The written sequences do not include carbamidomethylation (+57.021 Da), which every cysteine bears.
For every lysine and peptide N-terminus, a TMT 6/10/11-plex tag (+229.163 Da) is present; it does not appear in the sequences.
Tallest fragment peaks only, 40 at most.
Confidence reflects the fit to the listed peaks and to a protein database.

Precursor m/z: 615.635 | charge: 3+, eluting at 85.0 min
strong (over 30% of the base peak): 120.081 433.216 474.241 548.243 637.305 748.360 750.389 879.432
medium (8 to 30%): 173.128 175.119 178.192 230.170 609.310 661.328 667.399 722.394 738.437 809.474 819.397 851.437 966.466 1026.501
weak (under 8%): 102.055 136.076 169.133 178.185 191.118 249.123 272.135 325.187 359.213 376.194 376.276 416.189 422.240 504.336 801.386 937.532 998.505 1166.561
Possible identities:
  EDYIEFASLDGSNR, 99%
PTMs: only the fixed ones; Matched intensity: 86%; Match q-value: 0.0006; Taxon: Homo sapiens; Observed mass: 1843.883 Da; Order not shown by the fragments: S12-N13
Fragment matches: [(879.432, "b5"), (637.305, "b3"), (120.081, "Imm-F"), (433.216, "y4"), (474.241, "b2"), (750.389, "b4"), (748.360, "y7"), (548.243, "y5"), (819.397, "y8"), (661.328, "y6"), (851.437, "a5"), (230.170, "cleaved tag"), (175.119, "y1"), (722.394, "a4"), (609.310, "a3"), (1026.501, "b6"), (966.466, "y9"), (102.055, "Imm-E"), (136.076, "Imm-Y"), (1166.561, "b8-H2O"), (272.135, "y2-NH3"), (376.194, "y3"), (416.189, "y4-NH3"), (359.213, "b1"), (801.386, "y8-H2O"), (998.505, "a6")]

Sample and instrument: The sample was taken from Homo sapiens. Proteolytic enzyme: trypsin. Spectra were acquired by HCD fragmentation; the instrument was Q Exactive.